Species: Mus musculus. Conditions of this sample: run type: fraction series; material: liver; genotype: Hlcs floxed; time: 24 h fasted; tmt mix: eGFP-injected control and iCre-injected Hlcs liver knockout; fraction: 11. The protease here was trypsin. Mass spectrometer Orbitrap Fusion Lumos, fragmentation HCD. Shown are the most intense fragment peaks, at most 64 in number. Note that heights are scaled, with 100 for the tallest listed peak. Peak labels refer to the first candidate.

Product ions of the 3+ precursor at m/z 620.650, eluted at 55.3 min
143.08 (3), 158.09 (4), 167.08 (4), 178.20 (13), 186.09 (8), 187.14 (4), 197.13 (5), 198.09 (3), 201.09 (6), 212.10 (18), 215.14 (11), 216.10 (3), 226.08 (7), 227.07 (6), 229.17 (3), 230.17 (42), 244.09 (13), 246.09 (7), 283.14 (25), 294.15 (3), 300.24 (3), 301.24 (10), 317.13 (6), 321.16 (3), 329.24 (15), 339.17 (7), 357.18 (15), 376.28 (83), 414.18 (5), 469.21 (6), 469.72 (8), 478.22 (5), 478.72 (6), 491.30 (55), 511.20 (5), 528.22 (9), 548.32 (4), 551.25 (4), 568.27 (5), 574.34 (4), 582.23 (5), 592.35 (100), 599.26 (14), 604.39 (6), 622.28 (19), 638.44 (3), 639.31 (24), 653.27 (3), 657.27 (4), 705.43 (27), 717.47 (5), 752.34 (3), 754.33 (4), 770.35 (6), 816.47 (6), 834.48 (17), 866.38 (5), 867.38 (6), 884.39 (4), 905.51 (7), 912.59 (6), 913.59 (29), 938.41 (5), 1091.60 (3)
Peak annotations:
143.08  int(AA)
158.09  int(NA-CO)
186.09  int(NA)
187.14  int(IT-CO)
197.13  int(IT-H2O)
201.09  int(AE)
212.10  int(PN)
215.14  int(IT)
216.10  a(2)
226.08  b(2)-H2O
227.07  b(2)-NH3
230.17  whole tag
244.09  b(2)
246.09  int(MN)
283.14  int(PNA)
317.13  int(NAM)
339.17  b(3)-H2O
357.18  b(3)
376.28  y(1)
414.18  int(PNAM)
491.30  y(2)
528.22  int(PNAMN)
551.25  b(5)-NH3
568.27  b(5)
574.34  y(3)-H2O
592.35  y(3)
599.26  int(PNAMNA)
622.28  b(6)-NH3
639.31  b(6)
705.43  y(4)
752.34  b(7)-H2O
770.35  b(7)
816.47  y(5)-H2O
834.48  y(5)
866.38  b(8)-H2O
884.39  b(8)
905.51  y(6)
938.41  b(9)-NH3
Best hit: QDLPNAMNAAEITDK[TMT6plex] (near certain)
Mods: a TMT 6/10/11-plex tag on K15
Chemical formula: C75[13C]4H131N20[15N]O28S
Calculated monoisotopic mass: 1858.9298 Da
Share of listed intensity explained: 78%
Cleavages seen: 12 of 14
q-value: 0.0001
Precursor neutral mass: 1858.928 Da